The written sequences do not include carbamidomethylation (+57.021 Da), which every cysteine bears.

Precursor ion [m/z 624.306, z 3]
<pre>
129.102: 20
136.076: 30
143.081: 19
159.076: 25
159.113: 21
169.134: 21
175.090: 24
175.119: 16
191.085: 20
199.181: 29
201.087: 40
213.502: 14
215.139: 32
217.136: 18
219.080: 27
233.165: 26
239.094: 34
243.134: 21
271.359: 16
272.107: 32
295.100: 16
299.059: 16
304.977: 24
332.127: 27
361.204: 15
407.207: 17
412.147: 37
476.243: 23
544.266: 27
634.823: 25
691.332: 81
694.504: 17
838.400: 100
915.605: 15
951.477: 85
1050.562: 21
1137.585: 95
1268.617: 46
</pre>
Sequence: ASMAEIMSVLFFHTMR, near certain, 99%
Formula: C83H131N21O22S3 | Calculated monoisotopic mass: 1869.8940 Da | Share of listed intensity explained: 65% | Cleavages seen: 10 of 15 | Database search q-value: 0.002 | Precursor neutral mass: 1869.896 Da | Termini: one end was not made by the enzyme
Marked peaks:
| m/z | ion |
|---|---|
| 159.076 | b2 |
| 175.119 | y1 |
| 191.085 | internal SM-CO |
| 201.087 | internal AE |
| 215.139 | internal EI-CO |
| 219.080 | internal SM |
| 243.134 | internal EI |
| 272.107 | b3-H2O |
| 332.127 | internal MAE |
| 407.207 | y3 |
| 476.243 | y7^2 |
| 544.266 | y4 |
| 634.823 | y10^2 |
| 691.332 | y5 |
| 838.400 | y6 |
| 951.477 | y7 |
| 1050.562 | y8 |
| 1137.585 | y9 |
| 1268.617 | y10 |

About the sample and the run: Proteins were proteolysed with trypsin. Instrument = Q Exactive HF-X; fragmentation = HCD.